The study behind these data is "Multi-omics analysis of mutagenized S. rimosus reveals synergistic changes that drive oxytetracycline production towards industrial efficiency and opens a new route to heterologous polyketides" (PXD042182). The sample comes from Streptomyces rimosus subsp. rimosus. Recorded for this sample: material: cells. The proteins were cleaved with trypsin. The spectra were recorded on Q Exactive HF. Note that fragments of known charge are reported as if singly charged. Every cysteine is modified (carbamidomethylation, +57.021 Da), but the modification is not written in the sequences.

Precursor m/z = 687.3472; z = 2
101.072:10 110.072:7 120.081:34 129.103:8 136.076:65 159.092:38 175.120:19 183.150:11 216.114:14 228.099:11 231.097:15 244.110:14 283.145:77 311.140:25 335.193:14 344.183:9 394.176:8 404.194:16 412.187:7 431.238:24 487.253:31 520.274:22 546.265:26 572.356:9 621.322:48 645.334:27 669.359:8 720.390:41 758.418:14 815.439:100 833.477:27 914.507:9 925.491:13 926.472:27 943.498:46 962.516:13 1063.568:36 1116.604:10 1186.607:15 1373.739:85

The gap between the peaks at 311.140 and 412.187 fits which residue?
The two peaks differ by 101.047; this matches threonine (T), residue mass 101.048.

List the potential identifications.
1. YFTELVTGQTSK (confidence 0.90)

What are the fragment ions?
y3 335.19
y5 520.27
y6 621.32
y7 720.39
y8 833.48
y9 962.52
y10 1063.57
b2 311.14
b3 412.19
y1-H2O 129.10
b3-H2O 394.18
a2 283.15
internal-TE 231.10
internal-TEL 344.18
immonium Q 101.07
immonium F 120.08
immonium Y 136.08

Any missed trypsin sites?
No missed cleavages.